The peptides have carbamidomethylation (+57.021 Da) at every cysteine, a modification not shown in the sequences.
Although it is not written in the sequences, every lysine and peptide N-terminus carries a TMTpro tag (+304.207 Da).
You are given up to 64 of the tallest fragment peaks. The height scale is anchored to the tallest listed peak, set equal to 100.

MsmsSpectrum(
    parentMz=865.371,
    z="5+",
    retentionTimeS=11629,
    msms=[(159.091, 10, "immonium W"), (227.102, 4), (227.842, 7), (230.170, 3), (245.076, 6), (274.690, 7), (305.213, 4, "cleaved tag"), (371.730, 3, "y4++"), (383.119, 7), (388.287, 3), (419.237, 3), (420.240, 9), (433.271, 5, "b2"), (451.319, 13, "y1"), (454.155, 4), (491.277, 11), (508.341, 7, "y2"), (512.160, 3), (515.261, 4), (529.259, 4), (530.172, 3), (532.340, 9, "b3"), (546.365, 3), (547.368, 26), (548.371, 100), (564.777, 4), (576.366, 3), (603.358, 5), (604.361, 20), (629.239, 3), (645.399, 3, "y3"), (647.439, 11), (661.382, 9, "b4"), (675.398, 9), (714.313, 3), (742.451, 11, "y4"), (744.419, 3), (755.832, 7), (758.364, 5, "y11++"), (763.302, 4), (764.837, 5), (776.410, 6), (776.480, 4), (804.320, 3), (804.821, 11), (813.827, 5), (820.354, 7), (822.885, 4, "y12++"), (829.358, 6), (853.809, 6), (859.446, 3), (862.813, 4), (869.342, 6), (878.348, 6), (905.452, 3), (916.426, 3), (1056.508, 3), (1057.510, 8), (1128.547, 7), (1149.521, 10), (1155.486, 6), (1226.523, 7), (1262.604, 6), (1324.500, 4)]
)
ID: GAVENEEDLPELS[Phospho]DS[Phospho]GDEAAWEDEDDADLPHGK, probability 0.90
Modifications: phosphorylation on S13 and phosphorylation on S15
Matched intensity: 17%
Cleavages seen: 9 of 32
Source protein: Protein arginine N-methyltransferase 3 (PRMT3, O60678)
Protein's organism: Homo sapiens

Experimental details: Source organism: Homo sapiens. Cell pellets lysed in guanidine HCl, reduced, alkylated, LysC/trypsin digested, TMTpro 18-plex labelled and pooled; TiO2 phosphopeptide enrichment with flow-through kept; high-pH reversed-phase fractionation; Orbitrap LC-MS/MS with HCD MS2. Protease for the digest: trypsin. Fragmentation was done with HCD.